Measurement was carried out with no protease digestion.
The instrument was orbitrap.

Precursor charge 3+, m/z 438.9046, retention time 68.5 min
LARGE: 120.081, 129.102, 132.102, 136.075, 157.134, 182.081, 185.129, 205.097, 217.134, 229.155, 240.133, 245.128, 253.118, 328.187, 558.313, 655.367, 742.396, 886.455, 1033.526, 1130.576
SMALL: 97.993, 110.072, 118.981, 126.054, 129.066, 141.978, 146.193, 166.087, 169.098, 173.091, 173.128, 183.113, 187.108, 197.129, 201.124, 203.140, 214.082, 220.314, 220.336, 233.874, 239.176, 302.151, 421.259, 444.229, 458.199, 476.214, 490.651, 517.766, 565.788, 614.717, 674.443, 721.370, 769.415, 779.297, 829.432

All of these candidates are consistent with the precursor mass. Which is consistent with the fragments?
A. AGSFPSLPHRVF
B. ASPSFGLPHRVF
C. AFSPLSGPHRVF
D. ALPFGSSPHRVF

ALPFGSSPHRVF, option D. How many b and y ions match? 6 for A, 5 for B, 5 for C and 12 for D.

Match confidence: near certain
Matched peaks: 110.072: immonium H | 120.081: immonium F | 157.134: a2 | 166.087: y1 | 185.129: b2 | 205.097: internal FG | 217.134: internal PF-CO | 245.128: internal PF | 302.151: internal PFG | 328.187: y5 2+ | 421.259: y3 | 476.214: internal PFGSS | 558.313: y4 | 565.788: y10 2+ | 655.367: y5 | 742.396: y6 | 829.432: y7 | 886.455: y8 | 1033.526: y9 | 1130.576: y10